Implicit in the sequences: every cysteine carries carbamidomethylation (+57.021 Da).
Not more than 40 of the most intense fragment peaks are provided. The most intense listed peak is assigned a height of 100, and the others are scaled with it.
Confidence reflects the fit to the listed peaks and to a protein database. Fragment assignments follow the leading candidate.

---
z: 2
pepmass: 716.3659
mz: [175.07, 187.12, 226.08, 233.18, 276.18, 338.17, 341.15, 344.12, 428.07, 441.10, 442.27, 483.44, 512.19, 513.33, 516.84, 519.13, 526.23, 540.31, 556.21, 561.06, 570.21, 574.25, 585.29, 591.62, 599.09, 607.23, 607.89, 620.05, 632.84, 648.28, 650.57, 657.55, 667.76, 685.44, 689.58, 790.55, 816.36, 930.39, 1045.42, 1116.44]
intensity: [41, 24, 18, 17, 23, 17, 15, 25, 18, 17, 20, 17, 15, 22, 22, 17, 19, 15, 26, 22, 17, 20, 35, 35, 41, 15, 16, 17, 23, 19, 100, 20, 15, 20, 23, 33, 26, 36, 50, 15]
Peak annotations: {"175.07": "y(1) or a(2)", "341.15": "y(3)-H2O", "526.23": "y(5)-NH3", "657.55": "y(6)", "930.39": "y(9)", "1045.42": "y(10)"}
Peptide candidates:
1. AMAIDSADNIALAR, 0.90
Elemental formula: C59H102N18O21S
Calculated mass: 1430.7188 Da
Bond coverage: 3 of 13
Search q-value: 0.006
Protein: Sodium/proline symporter (Tery_2974, Q110E2)
Protein positions: 265-278
Organism: Trichodesmium erythraeum
Measured neutral mass: 1430.717 Da

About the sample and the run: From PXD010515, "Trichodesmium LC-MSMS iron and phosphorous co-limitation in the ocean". In terms of species, the sample is from Trichodesmium erythraeum IMS101. Recorded for this sample: strain: IMS101. The peptides come from proteins digested with trypsin. Spectra from Orbitrap Fusion. Fragment masses are of low resolution, good to about 0.5 m/z.